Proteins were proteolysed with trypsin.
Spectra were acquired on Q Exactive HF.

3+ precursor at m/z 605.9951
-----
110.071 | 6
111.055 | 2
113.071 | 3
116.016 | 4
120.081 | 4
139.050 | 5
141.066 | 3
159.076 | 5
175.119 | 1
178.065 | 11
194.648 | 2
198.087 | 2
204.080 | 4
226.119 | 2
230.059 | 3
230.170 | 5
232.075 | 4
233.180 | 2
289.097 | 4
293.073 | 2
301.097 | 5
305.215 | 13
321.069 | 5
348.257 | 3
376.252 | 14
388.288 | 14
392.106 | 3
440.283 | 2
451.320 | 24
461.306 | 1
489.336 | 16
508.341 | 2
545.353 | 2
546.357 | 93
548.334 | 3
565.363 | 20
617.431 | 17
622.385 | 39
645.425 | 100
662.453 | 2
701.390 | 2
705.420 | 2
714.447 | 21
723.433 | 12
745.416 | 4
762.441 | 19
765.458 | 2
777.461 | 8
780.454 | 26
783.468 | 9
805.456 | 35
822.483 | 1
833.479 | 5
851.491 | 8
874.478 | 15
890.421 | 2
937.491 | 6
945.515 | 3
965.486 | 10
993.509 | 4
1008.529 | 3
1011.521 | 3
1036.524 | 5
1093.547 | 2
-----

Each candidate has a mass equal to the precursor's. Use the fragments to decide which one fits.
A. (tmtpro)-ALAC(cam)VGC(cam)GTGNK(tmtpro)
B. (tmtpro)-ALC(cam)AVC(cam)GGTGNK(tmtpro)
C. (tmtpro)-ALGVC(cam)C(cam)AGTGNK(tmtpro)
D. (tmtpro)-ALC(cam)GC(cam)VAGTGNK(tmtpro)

C, which is (tmtpro)-ALGVC(cam)C(cam)AGTGNK(tmtpro).

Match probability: 0.99
Assigned peaks: {"141.066": "int(GT-H2O)", "159.076": "int(GT)", "204.080": "int(C(cam)A-CO)", "232.075": "int(C(cam)A)", "289.097": "int(C(cam)AG)", "293.073": "int(C(cam)C(cam)-CO)", "305.215": "intact tag", "321.069": "int(C(cam)C(cam))", "348.257": "a1", "376.252": "b1", "392.106": "int(C(cam)C(cam)A)", "451.320": "y1", "489.336": "b2", "546.357": "b3", "548.334": "y2-NH3", "565.363": "y2", "617.431": "a4", "622.385": "y3", "645.425": "b4", "705.420": "y4-H2O", "723.433": "y4", "762.441": "y5-H2O", "777.461": "a5", "780.454": "y5", "805.456": "b5", "833.479": "y6-H2O", "851.491": "y6", "937.491": "a6", "965.486": "b6", "993.509": "y7-H2O", "1008.529": "a7", "1011.521": "y7", "1036.524": "b7", "1093.547": "b8"}